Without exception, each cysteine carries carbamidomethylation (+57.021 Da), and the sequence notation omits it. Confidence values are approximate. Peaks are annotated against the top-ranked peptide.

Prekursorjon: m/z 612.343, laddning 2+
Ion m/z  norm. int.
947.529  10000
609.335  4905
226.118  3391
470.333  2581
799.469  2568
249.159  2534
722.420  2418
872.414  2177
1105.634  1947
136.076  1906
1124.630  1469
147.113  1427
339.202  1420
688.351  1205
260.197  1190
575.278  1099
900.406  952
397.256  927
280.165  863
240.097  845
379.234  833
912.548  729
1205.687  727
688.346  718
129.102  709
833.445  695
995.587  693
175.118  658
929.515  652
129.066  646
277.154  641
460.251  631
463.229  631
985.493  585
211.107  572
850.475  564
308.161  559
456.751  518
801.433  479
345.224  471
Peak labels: 147.113 [y1+ +K]; 260.197 [y2+ +L]; 397.256 [y3+ +H]; 609.335 [y5+ +PD]; 722.420 [y6+ +I]; 850.475 [y7+ +Q]; 947.529 [y8+ +P]; 277.154 [b2+ +IY]; 129.102 [y1-H2O+]; 833.445 [y7-NH3+]; 929.515 [y8-H2O+]; 249.159 [a2+]; 226.118 [int. PQ]; 339.202 [int. PQI]; 463.229 [int. IPDH]; 688.346 [int. PQIPDH]; 136.076 [immonium Y]
Proposed sequence: IYPQIPDHLK
ID confidence: 80%
Other contenders: IYPQLPDHLK (20%)
Mass alone cannot separate the I and L versions.
Precursor neutral mass: 1222.671 Da

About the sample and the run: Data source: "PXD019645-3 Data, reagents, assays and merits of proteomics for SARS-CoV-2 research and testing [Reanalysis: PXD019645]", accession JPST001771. Sample details: material: cells. Digestion of the proteins employed trypsin. The data come from Orbitrap Fusion Lumos.